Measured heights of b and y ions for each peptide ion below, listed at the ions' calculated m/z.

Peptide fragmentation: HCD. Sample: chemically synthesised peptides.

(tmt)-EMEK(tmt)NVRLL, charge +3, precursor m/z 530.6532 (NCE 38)
(132.102, 714) "y1"
(245.186, 1428) "y2"
(359.213, 2142) "b1"
(401.287, 476) "y3"
(486.332, 2380) "y6^2+"
(488.781, 5000) "b4^2+"
(490.253, 1428) "b2"
(500.355, 714) "y4"
(545.802, 10000) "b5^2+"
(550.853, 952) "y7^2+"
(595.336, 4524) "b6^2+"
(614.398, 476) "y5"
(616.373, 3333) "y8^2+"
(619.296, 1428) "b3"

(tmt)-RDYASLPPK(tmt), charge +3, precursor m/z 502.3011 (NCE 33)
(237.168, 1300) "y2^2+"
(251.153, 1200) "b2^2+"
(285.694, 10000) "y3^2+"
(332.684, 200) "b3^2+"
(368.203, 600) "b4^2+"
(376.276, 5098) "y1"
(386.271, 300) "b1"
(411.719, 4399) "b5^2+"
(468.261, 5298) "b6^2+"
(473.328, 9800) "y2"
(501.298, 200) "b2"
(502.803, 2600) "y7^2+"
(516.787, 2400) "b7^2+"
(570.381, 7100) "y3"
(683.465, 300) "y4"
(735.399, 300) "b4"
(822.431, 1700) "b5"
(935.515, 3101) "b6"

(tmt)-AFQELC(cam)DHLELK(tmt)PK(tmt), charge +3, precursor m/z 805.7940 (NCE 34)
(301.207, 1801) "b1"
(376.276, 1000) "y1"
(415.797, 600) "y3^2+"
(448.276, 1300) "b2"
(472.339, 2100) "y4^2+"
(473.328, 10000) "y2"
(536.860, 1200) "y5^2+"
(576.334, 1100) "b3"
(593.402, 1400) "y6^2+"
(615.792, 2900) "b8^2+"
(661.932, 6802) "y7^2+"
(672.334, 1200) "b9^2+"
(705.377, 2100) "b4"
(719.445, 800) "y8^2+"
(736.856, 2500) "b10^2+"
(793.398, 700) "b11^2+"
(799.460, 1000) "y9^2+"
(818.461, 1300) "b5"
(830.586, 1500) "y3"
(856.003, 1000) "y10^2+"
(920.524, 700) "y11^2+"
(943.670, 1500) "y4"
(972.027, 4800) "b12^2+"
(978.492, 600) "b6"
(984.553, 600) "y12^2+"
(1058.087, 1200) "y13^2+"
(1072.713, 2100) "y5"
(1093.519, 4700) "b7"
(1185.797, 900) "y6"
(1230.578, 800) "b8"
(1472.704, 800) "b10"

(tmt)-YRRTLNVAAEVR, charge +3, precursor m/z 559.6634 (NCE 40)
(175.119, 7202) "y1"
(274.187, 10000) "y2"
(353.222, 500) "b3^2+"
(403.230, 300) "y3"
(460.287, 300) "b5^2+"
(474.267, 800) "y4"
(517.309, 700) "b6^2+"
(545.304, 2400) "y5"
(549.335, 300) "b2"
(566.843, 600) "b7^2+"
(602.362, 1200) "b8^2+"
(637.880, 1899) "b9^2+"
(644.373, 1400) "y6"
(702.401, 4900) "b10^2+"
(758.416, 1200) "y7"
(871.500, 700) "y8"
(972.547, 500) "y9"

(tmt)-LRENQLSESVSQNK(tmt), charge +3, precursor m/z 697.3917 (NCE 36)
(250.181, 300) "b2^2+"
(309.692, 300) "y3^2+"
(314.703, 400) "b3^2+"
(343.254, 300) "b1"
(353.208, 500) "y4^2+"
(371.724, 1100) "b4^2+"
(376.276, 3000) "y1"
(435.753, 2500) "b5^2+"
(490.319, 5898) "y2"
(492.295, 2100) "b6^2+"
(499.355, 200) "b2"
(535.811, 2800) "b7^2+"
(600.333, 6602) "b8^2+"
(618.377, 3201) "y3"
(628.398, 200) "b3"
(643.849, 8799) "b9^2+"
(693.383, 2300) "b10^2+"
(705.409, 10000) "y4"
(736.899, 1899) "b11^2+"
(742.441, 400) "b4"
(800.928, 800) "b12^2+"
(804.478, 1700) "y5"
(857.950, 600) "b13^2+"
(870.500, 800) "b5"
(891.510, 2200) "y6"
(983.584, 600) "b6"
(1020.552, 800) "y7"
(1070.616, 500) "b7"
(1107.584, 1400) "y8"
(1199.658, 1000) "b8"
(1220.668, 200) "y9"
(1286.690, 1000) "b9"
(1385.759, 500) "b10"
(1472.791, 300) "b11"
(1600.849, 100) "b12"

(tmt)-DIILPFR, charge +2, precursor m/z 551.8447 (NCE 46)
(175.119, 6802) "y1"
(322.187, 400) "y2"
(345.197, 8301) "b1"
(419.240, 2500) "y3"
(458.281, 10000) "b2"
(532.324, 1000) "y4"
(571.365, 8599) "b3"
(645.408, 600) "y5"
(684.449, 2600) "b4"
(758.492, 2900) "y6"

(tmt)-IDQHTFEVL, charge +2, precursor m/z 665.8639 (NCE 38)
(132.102, 319) "y1"
(231.170, 638) "y2"
(343.254, 425) "b1"
(362.203, 6172) "b4^2+"
(412.727, 10000) "b5^2+"
(458.281, 5425) "b2"
(486.261, 1809) "b6^2+"
(550.782, 5215) "b7^2+"
(586.340, 4788) "b3"
(600.317, 319) "b8^2+"
(723.399, 1489) "b4"
(824.446, 425) "b5"
(971.515, 106) "b6"
(1100.557, 213) "b7"

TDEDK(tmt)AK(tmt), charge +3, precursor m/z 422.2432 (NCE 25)
(217.082, 3201) "b2"
(346.124, 400) "b3"
(376.276, 2200) "y1"
(402.789, 2900) "y3^2+"
(409.708, 400) "b5^2+"
(447.313, 3301) "y2"
(460.302, 4299) "y4^2+"
(461.151, 300) "b4"
(524.824, 10000) "y5^2+"
(582.337, 3799) "y6^2+"